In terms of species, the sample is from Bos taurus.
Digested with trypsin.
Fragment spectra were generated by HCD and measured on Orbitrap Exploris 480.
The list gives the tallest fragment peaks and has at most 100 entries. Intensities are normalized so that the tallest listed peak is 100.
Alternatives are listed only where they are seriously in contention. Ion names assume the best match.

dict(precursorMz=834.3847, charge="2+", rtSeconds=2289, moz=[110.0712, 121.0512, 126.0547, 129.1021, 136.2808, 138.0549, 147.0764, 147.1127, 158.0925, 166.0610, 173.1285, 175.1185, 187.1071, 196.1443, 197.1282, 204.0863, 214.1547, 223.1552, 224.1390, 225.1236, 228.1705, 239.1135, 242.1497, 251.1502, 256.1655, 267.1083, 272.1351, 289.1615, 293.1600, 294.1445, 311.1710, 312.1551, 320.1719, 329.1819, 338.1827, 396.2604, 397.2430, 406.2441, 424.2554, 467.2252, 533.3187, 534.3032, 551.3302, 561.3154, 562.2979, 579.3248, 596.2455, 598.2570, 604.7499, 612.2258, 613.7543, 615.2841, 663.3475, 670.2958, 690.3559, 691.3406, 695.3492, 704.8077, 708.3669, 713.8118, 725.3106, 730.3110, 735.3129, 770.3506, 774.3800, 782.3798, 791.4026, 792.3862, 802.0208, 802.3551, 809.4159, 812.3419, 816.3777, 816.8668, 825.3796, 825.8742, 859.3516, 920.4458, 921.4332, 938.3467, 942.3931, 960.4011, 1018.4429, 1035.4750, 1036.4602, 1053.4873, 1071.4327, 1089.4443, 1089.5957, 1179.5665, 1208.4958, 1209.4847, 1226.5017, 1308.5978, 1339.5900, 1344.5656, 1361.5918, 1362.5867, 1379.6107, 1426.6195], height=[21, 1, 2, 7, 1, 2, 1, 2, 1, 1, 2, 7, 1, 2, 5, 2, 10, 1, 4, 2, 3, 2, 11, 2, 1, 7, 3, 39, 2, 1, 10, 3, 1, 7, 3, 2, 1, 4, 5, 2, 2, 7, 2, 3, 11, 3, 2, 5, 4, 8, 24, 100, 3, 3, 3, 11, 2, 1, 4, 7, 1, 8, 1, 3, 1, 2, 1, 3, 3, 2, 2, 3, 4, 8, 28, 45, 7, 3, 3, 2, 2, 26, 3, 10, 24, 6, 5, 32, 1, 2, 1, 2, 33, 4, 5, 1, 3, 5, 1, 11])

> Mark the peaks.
[(110.07, "Imm-H"), (158.09, "y1-NH3"), (175.12, "y1"), (214.15, "a2"), (223.16, "internal IH-CO"), (224.14, "b2-H2O"), (225.12, "b2-NH3"), (239.11, "internal HE-CO"), (242.15, "b2"), (251.15, "internal IH"), (267.11, "internal HE"), (272.14, "y2-NH3"), (289.16, "y2"), (311.17, "b3-H2O"), (312.16, "b3-NH3"), (320.17, "internal SIH-H2O"), (329.18, "b3"), (338.18, "internal SIH"), (424.26, "b4-H2O"), (467.23, "internal SIHE"), (551.33, "a5"), (561.32, "b5-H2O"), (562.30, "b5-NH3"), (579.32, "b5"), (598.26, "y5-NH3"), (604.75, "y10-H2O++"), (613.75, "y10++"), (615.28, "y5"), (670.30, "y11++"), (690.36, "b6-H2O"), (691.34, "b6-NH3"), (704.81, "y12-H2O++"), (708.37, "b6"), (713.81, "y12++"), (730.31, "y6"), (770.35, "y13++"), (791.40, "b7-H2O"), (792.39, "b7-NH3"), (809.42, "b7"), (825.38, "parent-H2O++"), (825.87, "parent-NH3++"), (859.35, "y7"), (920.45, "b8-H2O"), (921.43, "b8-NH3"), (942.39, "y8-H2O"), (960.40, "y8"), (1035.48, "b9-H2O"), (1036.46, "b9-NH3"), (1053.49, "b9"), (1071.43, "y9-H2O"), (1089.44, "y9"), (1208.50, "y10-H2O"), (1209.48, "y10-NH3"), (1226.50, "y10"), (1339.59, "y11"), (1361.59, "b12-H2O"), (1362.59, "b12-NH3"), (1379.61, "b12"), (1426.62, "y12")]

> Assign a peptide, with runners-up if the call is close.
QLSIHETEDPNDNR (99%)

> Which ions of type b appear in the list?
b2, b3, b5, b6, b7, b9 and b12.

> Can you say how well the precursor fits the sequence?
theoretical_mz=834.3846; error=+0.1 ppm.

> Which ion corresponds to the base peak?
m/z 615.2841 = y5; the last 5 residues (PNDNR), charge 1+.